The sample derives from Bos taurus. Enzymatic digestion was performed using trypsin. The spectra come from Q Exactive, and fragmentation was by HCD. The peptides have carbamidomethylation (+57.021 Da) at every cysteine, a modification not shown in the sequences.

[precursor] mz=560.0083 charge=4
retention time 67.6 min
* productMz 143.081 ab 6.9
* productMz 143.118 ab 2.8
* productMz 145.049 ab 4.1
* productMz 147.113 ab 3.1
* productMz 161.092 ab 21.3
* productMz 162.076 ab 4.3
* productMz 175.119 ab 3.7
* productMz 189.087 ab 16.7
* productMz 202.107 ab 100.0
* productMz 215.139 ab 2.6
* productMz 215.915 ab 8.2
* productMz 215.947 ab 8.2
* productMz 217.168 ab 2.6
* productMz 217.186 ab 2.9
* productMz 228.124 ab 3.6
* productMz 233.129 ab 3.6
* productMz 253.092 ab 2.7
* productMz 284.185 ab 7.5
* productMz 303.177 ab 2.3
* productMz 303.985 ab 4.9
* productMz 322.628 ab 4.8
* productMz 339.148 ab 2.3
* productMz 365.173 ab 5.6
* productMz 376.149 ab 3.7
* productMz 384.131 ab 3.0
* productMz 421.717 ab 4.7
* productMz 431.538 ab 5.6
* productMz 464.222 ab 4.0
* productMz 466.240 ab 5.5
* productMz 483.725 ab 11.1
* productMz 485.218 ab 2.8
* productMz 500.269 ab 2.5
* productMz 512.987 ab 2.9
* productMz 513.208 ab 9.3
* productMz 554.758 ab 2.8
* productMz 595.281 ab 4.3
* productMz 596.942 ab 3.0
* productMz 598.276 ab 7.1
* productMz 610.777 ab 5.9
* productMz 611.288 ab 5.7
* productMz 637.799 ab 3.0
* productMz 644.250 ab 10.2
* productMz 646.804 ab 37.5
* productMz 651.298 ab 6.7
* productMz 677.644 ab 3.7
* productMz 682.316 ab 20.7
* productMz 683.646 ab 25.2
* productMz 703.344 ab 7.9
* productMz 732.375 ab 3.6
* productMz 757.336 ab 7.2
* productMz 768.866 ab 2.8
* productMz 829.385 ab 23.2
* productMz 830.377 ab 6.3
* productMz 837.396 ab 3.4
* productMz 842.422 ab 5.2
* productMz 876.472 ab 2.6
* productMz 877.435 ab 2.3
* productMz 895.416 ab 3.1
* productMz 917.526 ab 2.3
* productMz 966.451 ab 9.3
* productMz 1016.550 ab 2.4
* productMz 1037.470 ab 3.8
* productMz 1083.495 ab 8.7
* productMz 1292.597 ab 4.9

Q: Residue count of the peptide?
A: 20 residues in total.

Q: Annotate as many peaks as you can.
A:
175.119	y1
303.177	y3
466.240	y4
595.281	y5
682.316	y6
829.385	y7
966.451	y8
483.725	y8++
1037.470	y9
554.758	y10++
598.276	y11++
1292.597	y12
646.804	y12++
431.538	y12+++
703.344	y13++
768.866	y14++
837.396	y15++
596.942	y16+++
651.298	y17+++
683.646	y18+++
512.987	y18++++
189.087	b2
637.799	y12-H2O++
161.092	a2
143.081	int. AA
253.092	int. DH
376.149	int. PYD
384.131	int. DHM
464.222	int. PSAAH
513.208	int. PYDH
644.250	int. PYDHM
757.336	int. PYDHML

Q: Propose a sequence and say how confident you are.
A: TSPYDHMLPSAAHFSEYAGR (near certain, 99%)